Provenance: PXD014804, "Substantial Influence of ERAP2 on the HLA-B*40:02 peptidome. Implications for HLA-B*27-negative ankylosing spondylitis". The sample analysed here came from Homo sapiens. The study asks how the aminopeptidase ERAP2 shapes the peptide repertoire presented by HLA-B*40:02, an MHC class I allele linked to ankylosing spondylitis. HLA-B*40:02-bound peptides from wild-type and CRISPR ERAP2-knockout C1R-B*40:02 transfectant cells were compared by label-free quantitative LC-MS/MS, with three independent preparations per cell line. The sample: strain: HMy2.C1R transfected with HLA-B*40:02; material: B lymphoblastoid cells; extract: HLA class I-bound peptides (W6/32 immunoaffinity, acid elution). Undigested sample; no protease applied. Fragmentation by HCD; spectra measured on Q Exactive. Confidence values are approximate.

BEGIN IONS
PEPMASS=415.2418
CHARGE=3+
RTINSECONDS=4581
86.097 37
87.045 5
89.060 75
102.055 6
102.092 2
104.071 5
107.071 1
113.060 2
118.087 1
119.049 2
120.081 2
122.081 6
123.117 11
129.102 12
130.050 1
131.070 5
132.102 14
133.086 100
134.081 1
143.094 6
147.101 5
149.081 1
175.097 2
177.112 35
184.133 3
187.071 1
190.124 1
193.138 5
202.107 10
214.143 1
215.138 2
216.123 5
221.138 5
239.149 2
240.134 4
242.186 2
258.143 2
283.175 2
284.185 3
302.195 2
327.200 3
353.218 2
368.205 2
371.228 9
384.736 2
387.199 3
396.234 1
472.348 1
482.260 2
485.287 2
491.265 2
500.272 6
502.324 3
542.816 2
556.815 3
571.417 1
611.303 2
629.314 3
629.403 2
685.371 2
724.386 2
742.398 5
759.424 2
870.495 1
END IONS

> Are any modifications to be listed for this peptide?
Modifications to report: none.

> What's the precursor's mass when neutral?
That works out to 1242.704 Da: (m/z − 1.00728) × 3.

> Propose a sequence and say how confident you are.
KEIEELKELL
Match confidence: 0.99

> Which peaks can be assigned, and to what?
  86.097 L/I immonium
  102.055 E immonium
  132.102 y1+
  177.112 b3-H2O++
  240.134 b2-H2O+
  258.143 b2+
  353.218 b3-H2O+
  371.228 b3+
  482.260 b4-H2O+
  491.265 b8-H2O++
  500.272 b4+
  502.324 y4+
  556.815 b9++
  611.303 b5-H2O+
  629.314 b5+
  724.386 b6-H2O+
  742.398 b6+
  870.495 b7+

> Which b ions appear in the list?
b2, b3, b4, b5, b6, b7 and b9.

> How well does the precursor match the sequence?
m/z calculated: 415.2430. Resulting error: -2.8 ppm.

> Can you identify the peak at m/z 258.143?
m/z 258.143: b2+, the first 2 residues (KE), charge 1+.

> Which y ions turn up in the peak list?
y1 and y4.